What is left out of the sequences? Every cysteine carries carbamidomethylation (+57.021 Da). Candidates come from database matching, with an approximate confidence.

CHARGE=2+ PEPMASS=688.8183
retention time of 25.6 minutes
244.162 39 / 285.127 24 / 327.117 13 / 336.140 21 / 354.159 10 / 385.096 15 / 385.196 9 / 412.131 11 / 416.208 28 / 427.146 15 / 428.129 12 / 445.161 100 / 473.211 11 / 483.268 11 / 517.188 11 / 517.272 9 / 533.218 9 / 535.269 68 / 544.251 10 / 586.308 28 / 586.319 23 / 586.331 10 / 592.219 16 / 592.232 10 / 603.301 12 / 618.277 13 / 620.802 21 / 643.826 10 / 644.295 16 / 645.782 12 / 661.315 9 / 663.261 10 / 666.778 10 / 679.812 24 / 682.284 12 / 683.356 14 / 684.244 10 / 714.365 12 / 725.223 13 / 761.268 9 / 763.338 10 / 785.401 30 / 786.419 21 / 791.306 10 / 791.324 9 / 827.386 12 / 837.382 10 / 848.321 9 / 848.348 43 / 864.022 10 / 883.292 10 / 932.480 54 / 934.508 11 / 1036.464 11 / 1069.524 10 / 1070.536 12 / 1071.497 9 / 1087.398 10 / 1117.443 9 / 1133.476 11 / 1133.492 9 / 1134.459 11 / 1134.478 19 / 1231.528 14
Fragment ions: 445.161 -> b3+, 535.269 -> y10++, 932.480 -> y9+, 848.348 -> b7+, 244.162 -> y2+, 785.401 -> y8+, 416.208 -> y4+, 679.812 -> prec-H2O++, 586.319 -> y6+, 427.146 -> b3-H2O+, 1070.536 -> y10+ 13C, 714.365 -> y7+, 1133.476 -> b10+, 1069.524 -> y10+, 663.261 -> b5+, 592.232 -> b4+, 791.324 -> b6+
First choice: FCHFAQGIGDPK
Est. probability: 99%
Close rivals: none found
Modifications: only the fixed ones
Calculated mass: 1375.6343 Da
Mass error: -8.9 ppm
Bond coverage: 8 of 11
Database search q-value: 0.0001
Measured neutral mass: 1375.622 Da

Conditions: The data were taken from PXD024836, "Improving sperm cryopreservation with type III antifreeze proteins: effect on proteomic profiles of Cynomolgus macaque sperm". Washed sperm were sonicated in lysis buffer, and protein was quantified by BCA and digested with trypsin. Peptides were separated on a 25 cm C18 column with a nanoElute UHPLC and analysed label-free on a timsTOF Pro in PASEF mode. The sample: organism: Macaca fascicularis; material: sperm. Peptides were generated by digestion with trypsin. Data acquired on timsTOF Pro.